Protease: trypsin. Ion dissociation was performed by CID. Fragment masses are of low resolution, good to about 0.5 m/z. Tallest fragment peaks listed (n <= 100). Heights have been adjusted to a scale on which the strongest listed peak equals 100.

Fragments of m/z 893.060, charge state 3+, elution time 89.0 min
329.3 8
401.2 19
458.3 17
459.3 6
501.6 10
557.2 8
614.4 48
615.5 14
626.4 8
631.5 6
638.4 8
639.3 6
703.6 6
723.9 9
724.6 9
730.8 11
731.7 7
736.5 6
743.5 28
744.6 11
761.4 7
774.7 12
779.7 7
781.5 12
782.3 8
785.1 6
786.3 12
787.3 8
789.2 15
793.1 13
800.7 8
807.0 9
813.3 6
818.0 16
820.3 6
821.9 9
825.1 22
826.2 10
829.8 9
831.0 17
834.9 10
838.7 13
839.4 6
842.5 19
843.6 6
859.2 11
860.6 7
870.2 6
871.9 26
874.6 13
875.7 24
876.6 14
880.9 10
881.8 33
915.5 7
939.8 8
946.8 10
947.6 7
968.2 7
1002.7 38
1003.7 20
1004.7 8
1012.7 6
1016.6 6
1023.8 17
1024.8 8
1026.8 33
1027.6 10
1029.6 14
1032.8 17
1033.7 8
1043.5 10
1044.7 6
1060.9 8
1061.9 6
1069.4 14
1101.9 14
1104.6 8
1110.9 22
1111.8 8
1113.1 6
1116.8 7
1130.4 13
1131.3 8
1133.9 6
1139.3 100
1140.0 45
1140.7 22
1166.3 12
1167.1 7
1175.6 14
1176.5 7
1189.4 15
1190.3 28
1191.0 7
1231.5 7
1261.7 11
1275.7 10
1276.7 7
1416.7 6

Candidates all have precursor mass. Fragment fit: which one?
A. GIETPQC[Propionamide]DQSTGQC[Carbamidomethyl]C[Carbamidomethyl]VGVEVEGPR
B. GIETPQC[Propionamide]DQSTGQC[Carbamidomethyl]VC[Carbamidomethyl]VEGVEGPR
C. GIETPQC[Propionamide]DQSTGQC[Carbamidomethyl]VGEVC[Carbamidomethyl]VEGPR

Candidate B. Matches (b and y ions) = 24 for A, 27 for B and 24 for C.

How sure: 90%
Peaks accounted for:
- 1139.3: y20^2
- 614.4: y6
- 1002.7: y9
- 1026.8: y18^2
- 881.8: y16^2
- 743.5: y7
- 1110.9: b20^2
- 1003.7: y9 M+1
- 842.5: y8
- 401.2: b4
- 1032.8: b18^2
- 458.3: y4
- 818.0: y15^2
- 789.2: b14^2
- 1101.9: y10 or b20-H2O^2
- 615.5: y6 M+1
- 838.7: b15^2
- 774.7: y14^2
- 1166.3: b21-H2O^2
- 1261.7: y11
- 744.6: y7 M+1
- 1043.5: b9
- 723.9: y13^2
- 626.4: b6
- 329.3: y3
- 915.5: b8
- 968.2: b17^2
- 1231.5: b11
- 631.5: y11^2
- 1416.7: b13
- 843.6: y8 M+1
- 1044.7: b9 M+1
- 459.3: y4 M+1